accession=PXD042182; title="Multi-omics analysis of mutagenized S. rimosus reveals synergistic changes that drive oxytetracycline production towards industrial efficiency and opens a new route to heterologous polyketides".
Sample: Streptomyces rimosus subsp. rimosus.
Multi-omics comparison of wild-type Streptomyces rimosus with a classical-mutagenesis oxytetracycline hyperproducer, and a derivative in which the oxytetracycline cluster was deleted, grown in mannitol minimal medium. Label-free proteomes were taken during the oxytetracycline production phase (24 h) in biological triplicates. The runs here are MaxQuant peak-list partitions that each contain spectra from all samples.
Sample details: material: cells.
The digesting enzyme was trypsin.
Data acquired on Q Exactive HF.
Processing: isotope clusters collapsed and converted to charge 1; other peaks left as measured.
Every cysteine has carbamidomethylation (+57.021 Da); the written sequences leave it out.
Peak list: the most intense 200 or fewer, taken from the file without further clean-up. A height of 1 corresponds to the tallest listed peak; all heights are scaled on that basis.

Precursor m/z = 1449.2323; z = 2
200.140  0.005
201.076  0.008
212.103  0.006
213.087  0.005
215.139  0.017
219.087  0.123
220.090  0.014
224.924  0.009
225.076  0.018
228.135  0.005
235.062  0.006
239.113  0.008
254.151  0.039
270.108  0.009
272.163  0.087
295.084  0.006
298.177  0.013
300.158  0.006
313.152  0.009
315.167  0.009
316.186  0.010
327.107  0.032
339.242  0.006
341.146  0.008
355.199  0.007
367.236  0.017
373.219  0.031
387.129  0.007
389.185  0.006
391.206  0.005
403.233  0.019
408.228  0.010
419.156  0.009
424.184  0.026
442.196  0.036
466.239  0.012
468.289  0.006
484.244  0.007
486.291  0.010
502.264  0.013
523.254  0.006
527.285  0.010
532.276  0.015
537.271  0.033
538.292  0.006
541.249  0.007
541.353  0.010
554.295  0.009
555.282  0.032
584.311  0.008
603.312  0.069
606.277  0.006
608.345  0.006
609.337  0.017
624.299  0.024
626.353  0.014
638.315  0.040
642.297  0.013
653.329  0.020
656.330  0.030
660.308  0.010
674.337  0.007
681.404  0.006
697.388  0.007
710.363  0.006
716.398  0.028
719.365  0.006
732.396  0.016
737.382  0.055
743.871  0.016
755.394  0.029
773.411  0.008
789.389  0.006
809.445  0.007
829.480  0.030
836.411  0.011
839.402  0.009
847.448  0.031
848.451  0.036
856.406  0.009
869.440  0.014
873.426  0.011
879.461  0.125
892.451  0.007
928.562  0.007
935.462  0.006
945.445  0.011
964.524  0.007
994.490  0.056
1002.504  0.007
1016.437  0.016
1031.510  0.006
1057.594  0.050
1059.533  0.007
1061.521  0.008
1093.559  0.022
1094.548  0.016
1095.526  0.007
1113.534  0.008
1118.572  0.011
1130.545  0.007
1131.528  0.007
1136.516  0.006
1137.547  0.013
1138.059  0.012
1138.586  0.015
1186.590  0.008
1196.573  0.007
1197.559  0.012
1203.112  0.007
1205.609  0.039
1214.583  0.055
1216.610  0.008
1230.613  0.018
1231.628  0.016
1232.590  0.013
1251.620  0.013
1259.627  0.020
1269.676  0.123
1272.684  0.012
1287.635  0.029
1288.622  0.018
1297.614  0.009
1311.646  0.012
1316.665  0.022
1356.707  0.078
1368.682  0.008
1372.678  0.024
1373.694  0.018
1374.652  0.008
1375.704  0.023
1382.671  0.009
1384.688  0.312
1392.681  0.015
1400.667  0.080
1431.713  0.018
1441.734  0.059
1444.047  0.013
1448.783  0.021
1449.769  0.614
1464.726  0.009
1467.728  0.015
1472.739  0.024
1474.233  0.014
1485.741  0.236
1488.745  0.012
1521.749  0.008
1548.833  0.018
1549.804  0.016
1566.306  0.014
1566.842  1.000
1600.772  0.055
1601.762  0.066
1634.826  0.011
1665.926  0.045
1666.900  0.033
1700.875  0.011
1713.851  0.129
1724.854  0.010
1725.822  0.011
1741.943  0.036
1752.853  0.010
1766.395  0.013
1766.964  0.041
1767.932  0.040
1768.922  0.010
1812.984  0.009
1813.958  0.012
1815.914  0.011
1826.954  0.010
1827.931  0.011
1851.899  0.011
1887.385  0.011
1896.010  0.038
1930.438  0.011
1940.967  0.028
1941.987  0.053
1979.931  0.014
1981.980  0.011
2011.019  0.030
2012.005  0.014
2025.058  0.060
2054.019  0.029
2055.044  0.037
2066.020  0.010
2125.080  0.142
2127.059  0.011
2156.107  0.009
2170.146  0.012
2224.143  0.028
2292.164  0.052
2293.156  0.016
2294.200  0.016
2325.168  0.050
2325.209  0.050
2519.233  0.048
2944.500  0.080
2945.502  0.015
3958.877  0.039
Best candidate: EGTATITVNDETVPLSPDEVIITETPR (99%)
Formula: C124H205N31O48 | Matched intensity: 32% | Bond coverage: 16 of 26 | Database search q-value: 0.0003 | Taxon: Streptomyces rimosus | Measured neutral mass: 2896.450 Da
Peak annotations:
internal-PD 213.087
internal-TI 215.139
b3-H2O 270.108
internal-TVP 298.177
internal-TVN 315.167
internal-TIT 316.186
b4-H2O 341.146
y3 373.219
b5-H2O 442.196
y4 502.264
b6-H2O 555.282
y5 603.312
b7-H2O 656.330
b7 674.337
y6 716.398
b8-H2O 755.394
b8 773.411
y7 829.480
b9-H2O 869.440
y9 1057.594
b11 1131.528
y11 1269.676
y12 1356.707
y26-H2O^2+ 1375.704
y14-H2O 1548.833
y14-NH3 1549.804
y14 1566.842
y15 1665.926
y16 1766.964
y17 1896.010
y18 2011.019
y19 2125.080
y20 2224.143
y21 2325.168